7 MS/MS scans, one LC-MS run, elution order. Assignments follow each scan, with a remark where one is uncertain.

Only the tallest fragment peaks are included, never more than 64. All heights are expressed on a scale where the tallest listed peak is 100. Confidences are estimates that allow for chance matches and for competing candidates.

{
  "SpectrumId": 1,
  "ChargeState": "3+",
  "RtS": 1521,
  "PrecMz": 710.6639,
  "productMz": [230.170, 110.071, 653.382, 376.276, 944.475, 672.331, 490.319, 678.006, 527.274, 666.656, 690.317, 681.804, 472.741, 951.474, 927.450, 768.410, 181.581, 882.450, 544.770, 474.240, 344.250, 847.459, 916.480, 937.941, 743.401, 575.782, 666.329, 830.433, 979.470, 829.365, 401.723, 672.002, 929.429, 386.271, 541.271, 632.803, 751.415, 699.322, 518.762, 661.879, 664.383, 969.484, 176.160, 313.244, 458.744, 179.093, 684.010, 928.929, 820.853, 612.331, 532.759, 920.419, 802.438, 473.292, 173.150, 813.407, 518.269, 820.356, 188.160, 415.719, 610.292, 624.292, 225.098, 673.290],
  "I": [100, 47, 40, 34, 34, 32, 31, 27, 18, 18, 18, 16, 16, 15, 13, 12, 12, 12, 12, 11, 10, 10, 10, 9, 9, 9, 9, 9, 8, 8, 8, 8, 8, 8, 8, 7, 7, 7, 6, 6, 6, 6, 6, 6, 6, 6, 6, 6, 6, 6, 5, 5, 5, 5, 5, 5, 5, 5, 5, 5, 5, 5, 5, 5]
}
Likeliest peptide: (tmt)-RENNSNHS(ph)NDYNK(tmt) - 99%
Identified fragments: 110.07 is immonium H; 230.17 is cleaved tag; 376.28 is y1; 386.27 is b1; 415.72 is b5^2; 472.74 is b6^2; 473.29 is y2-NH3; 490.32 is y2; 532.76 is b7-NH3^2; 541.27 is b7^2; 544.77 is y7-H3PO4^2; 575.78 is b8-H3PO4^2; 612.33 is b3-NH3; 632.80 is b9-H3PO4^2; 653.38 is y3; 678.01 is precursor-H3PO4^3; 690.32 is b10-H3PO4^2; 743.40 is b4; 768.41 is y4; 802.44 is a5; 813.41 is b5-NH3; 830.43 is b5; 882.45 is y5; 916.48 is a6; 927.45 is b6-NH3; 944.48 is b6; 951.47 is y6-H3PO4

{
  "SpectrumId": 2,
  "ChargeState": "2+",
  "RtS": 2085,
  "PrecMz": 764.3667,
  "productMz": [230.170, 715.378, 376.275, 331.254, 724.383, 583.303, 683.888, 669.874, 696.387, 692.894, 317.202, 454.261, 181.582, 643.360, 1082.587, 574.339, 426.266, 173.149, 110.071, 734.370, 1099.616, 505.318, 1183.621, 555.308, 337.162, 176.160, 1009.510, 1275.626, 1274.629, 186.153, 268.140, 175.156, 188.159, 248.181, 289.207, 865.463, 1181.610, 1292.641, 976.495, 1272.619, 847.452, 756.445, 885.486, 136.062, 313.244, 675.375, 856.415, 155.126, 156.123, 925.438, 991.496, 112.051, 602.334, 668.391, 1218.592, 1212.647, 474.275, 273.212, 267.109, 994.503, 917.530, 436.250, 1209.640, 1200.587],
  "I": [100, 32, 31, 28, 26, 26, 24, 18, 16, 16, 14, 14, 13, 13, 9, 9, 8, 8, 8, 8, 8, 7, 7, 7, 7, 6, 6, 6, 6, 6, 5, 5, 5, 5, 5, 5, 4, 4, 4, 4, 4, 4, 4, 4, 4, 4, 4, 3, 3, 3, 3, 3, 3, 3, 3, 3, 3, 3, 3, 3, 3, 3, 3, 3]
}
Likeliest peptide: (tmt)-SHELC(cam)S(ph)EK(tmt) - 99%
Identified fragments: 110.07 is immonium H; 230.17 is cleaved tag; 289.21 is a1; 317.20 is b1; 376.28 is y1; 426.27 is a2; 436.25 is b2-H2O; 454.26 is b2; 505.32 is y2; 555.31 is a3; 574.34 is y3-H3PO4; 583.30 is b3; 668.39 is a4; 696.39 is b4; 715.38 is precursor-H3PO4^2; 734.37 is y4-H3PO4; 847.45 is y5-H3PO4; 856.42 is b5; 925.44 is b6-H3PO4; 976.50 is y6-H3PO4

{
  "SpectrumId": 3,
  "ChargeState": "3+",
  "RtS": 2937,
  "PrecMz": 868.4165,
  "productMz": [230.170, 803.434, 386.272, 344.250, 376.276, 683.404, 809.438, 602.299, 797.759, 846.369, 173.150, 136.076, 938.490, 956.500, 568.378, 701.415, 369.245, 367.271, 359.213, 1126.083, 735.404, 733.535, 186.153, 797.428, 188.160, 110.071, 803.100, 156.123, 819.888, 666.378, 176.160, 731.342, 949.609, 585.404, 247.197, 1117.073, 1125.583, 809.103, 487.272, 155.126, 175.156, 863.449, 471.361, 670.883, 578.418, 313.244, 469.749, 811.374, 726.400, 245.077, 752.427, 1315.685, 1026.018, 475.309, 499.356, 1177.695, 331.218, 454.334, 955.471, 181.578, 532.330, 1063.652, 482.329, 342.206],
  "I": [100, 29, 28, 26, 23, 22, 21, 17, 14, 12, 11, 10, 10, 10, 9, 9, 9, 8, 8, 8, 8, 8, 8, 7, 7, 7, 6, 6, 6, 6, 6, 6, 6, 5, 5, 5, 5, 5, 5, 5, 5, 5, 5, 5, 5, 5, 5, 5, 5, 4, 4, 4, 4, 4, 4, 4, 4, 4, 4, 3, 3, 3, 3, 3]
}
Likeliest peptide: (tmt)-RIS(ph)DSADEY(ph)NNSEK(tmt)K(tmt) - 50% / (tmt)-RIS(ph)DS(ph)ADEYNNSEK(tmt)K(tmt) - 30% / (tmt)-RISDS(ph)ADEY(ph)NNSEK(tmt)K(tmt) - 20%
These differ only in where the modification sits.
Identified fragments (first sequence): 136.08 is immonium Y; 230.17 is cleaved tag; 342.21 is b4-H3PO4^2; 367.27 is y2^2; 376.28 is y1; 386.27 is b1; 471.36 is a2; 475.31 is y4^2; 482.33 is b2-NH3; 499.36 is b2; 532.33 is y5^2; 568.38 is b3-H3PO4; 683.40 is b4-H3PO4; 733.54 is y2; 949.61 is y4; 956.50 is b7-H3PO4; 1063.65 is y5; 1177.70 is y6

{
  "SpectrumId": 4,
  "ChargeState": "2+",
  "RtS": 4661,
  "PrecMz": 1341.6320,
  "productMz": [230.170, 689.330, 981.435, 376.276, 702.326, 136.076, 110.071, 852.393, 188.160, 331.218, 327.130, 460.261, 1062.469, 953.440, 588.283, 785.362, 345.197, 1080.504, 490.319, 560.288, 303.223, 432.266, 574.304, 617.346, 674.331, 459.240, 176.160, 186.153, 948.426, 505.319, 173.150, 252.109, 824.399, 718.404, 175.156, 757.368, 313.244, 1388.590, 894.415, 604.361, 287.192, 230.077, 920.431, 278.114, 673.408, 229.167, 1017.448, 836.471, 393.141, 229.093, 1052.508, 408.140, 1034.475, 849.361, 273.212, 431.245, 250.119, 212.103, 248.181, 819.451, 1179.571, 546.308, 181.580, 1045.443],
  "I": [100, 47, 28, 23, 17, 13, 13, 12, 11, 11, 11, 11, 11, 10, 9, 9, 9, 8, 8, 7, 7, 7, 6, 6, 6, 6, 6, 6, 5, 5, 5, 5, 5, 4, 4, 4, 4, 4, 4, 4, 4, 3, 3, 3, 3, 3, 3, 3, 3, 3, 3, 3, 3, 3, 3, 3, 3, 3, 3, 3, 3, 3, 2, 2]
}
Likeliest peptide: (tmt)-TENDYEVVNYDEYTNNNK(tmt) - 99%
Identified fragments: 136.08 is immonium Y; 230.17 is cleaved tag; 303.22 is a1; 331.22 is b1; 376.28 is y1; 393.14 is int NDY; 408.14 is int DYE; 432.27 is a2; 460.26 is b2; 490.32 is y2; 546.31 is a3; 574.30 is b3; 604.36 is y3; 689.33 is b4; 718.40 is y4; 819.45 is y5; 824.40 is a5; 852.39 is b5; 953.44 is a6; 981.44 is b6; 1052.51 is a7; 1080.50 is b7; 1179.57 is b8

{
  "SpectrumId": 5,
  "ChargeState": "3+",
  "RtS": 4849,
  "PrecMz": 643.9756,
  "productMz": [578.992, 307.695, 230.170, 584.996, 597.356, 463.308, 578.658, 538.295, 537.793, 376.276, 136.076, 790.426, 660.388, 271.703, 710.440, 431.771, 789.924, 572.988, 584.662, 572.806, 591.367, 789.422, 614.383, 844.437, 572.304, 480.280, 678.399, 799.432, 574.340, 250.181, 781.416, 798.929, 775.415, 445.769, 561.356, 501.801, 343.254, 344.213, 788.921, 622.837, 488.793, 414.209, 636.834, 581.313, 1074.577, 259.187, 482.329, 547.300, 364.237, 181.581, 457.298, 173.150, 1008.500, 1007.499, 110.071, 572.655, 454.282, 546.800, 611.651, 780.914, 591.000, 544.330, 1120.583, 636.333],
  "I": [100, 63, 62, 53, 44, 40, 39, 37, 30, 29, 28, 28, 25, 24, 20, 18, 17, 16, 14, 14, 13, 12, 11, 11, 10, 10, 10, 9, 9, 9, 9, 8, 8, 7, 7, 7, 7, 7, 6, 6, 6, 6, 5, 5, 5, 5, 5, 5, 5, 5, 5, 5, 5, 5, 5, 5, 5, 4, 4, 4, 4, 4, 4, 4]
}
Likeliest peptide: (tmt)-LRDIYS(ph)DS(ph)QSK(tmt) - 99%
Identified fragments: 136.08 is immonium Y; 230.17 is cleaved tag; 250.18 is b2^2; 307.70 is b3^2; 343.25 is b1; 364.24 is b4^2; 376.28 is y1; 445.77 is b5^2; 463.31 is y2; 480.28 is b6-H3PO4^2; 482.33 is b2-NH3; 537.79 is b7-H3PO4^2; 538.30 is b7-H3PO4^2+i; 574.34 is y3-NH3; 591.37 is y3; 597.36 is b3-NH3; 614.38 is b3; 660.39 is y4-H3PO4; 710.44 is b4-NH3; 775.42 is y5-H3PO4; 1074.58 is b7-H3PO4

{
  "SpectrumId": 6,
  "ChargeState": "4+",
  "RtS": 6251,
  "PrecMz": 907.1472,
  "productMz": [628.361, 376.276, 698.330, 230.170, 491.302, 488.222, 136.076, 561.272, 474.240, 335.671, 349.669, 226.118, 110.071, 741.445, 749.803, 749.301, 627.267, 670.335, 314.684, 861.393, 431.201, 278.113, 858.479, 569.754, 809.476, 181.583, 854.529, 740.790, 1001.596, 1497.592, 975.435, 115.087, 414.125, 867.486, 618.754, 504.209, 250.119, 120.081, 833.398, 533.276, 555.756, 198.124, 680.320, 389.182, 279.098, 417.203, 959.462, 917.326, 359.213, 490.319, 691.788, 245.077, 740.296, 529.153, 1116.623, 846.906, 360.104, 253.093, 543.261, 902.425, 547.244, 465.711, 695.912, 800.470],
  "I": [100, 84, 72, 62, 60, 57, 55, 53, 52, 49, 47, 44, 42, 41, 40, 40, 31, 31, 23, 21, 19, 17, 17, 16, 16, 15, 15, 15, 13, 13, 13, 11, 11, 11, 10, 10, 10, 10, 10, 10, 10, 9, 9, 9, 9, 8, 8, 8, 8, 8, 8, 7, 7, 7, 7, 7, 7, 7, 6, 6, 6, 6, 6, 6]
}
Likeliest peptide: (tmt)-EDSHYNYDEDLPQYDS(ph)NDDFLIHDK(tmt) - 95% / (tmt)-EDSHYNYDEDLPQY(ph)DSNDDFLIHDK(tmt) - 5%
These differ only in where the modification sits.
Identified fragments (first sequence): 110.07 is immonium H; 120.08 is immonium F; 136.08 is immonium Y; 198.12 is int PQ-CO; 226.12 is int PQ; 230.17 is cleaved tag; 245.08 is int DE; 250.12 is int YN-CO; 253.09 is int HD; 278.11 is int YN; 279.10 is int YD; 314.68 is y3^2; 349.67 is b4^2; 359.21 is b1; 360.10 is int DED; 376.28 is y1; 389.18 is int PQY; 431.20 is b5^2; 474.24 is b2; 488.22 is b6^2; 491.30 is y2; 504.21 is int PQYD; 533.28 is a3; 543.26 is b3-H2O; 561.27 is b3; 569.75 is b7^2; 618.75 is b8-NH3^2; 627.27 is b8^2; 628.36 is y3; 670.34 is a4; 680.32 is b4-H2O; 691.79 is b9^2; 698.33 is b4; 740.30 is b10-H2O^2; 740.79 is b10-NH3^2; 741.45 is y4; 749.30 is b10^2; 749.80 is b10^2+i; 833.40 is a5; 846.91 is y12-H3PO4^2; 854.53 is y5; 861.39 is b5; 959.46 is y14-H3PO4^2; 975.44 is b6; 1001.60 is y6; 1116.62 is y7; 1497.59 is b10

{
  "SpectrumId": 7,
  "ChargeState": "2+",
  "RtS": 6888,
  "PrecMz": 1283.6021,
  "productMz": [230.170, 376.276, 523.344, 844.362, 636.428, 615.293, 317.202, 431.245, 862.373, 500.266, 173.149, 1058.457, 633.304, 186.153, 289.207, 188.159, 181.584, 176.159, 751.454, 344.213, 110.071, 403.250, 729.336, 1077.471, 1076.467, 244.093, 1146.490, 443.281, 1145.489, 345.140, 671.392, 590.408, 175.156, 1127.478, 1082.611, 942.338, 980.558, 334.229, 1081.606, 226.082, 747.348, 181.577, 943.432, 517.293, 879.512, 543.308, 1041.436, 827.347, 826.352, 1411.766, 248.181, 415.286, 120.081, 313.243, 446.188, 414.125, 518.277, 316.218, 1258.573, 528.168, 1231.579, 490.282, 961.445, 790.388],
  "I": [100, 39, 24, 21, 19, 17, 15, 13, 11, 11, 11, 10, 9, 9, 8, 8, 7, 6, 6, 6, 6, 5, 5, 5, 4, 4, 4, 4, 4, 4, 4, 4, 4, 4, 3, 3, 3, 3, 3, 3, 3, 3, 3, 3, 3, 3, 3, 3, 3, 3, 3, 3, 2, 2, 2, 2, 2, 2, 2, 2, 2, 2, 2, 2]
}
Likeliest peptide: (tmt)-SNSDNDVDS(ph)LETTQDIFK(tmt) - 98%
Identified fragments: 120.08 is immonium F; 230.17 is cleaved tag; 244.09 is int QD; 289.21 is a1; 317.20 is b1; 345.14 is int TQD; 376.28 is y1; 403.25 is a2; 431.25 is b2; 446.19 is int TTQD; 490.28 is a3; 500.27 is b3-H2O; 518.28 is b3; 523.34 is y2; 615.29 is b4-H2O; 633.30 is b4; 636.43 is y3; 729.34 is b5-H2O; 747.35 is b5; 751.45 is y4; 844.36 is b6-H2O; 862.37 is b6; 879.51 is y5; 943.43 is b7-H2O; 961.45 is b7; 980.56 is y6; 1058.46 is b8-H2O; 1076.47 is b8; 1077.47 is b8+i; 1081.61 is y7; 1082.61 is y7+i; 1145.49 is b9-H3PO4; 1146.49 is b9-H3PO4+i; 1258.57 is b10-H3PO4

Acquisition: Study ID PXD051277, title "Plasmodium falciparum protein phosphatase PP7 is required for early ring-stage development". The analysed material came from Plasmodium falciparum 3D7. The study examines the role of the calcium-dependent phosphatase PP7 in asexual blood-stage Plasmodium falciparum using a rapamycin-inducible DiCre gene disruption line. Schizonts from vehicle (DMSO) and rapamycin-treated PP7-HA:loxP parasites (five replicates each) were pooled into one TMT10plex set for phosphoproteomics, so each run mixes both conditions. Recorded for this sample: strain: 3D7 DiCre PP7-HA:loxP; material: schizonts (saponin-lysed parasite pellet); medium: RPMI 1640 with Albumax II in human erythrocytes; extract: SMOAC phosphopeptide enrichment, basic reversed-phase fractionation; tmt channels: vehicle (DMSO) vs rapamycin-induced PP7 disruption, 5 each; fraction: fraction 4. Enzyme used for proteolysis: trypsin. Instrument: Orbitrap Eclipse (fragmentation by HCD).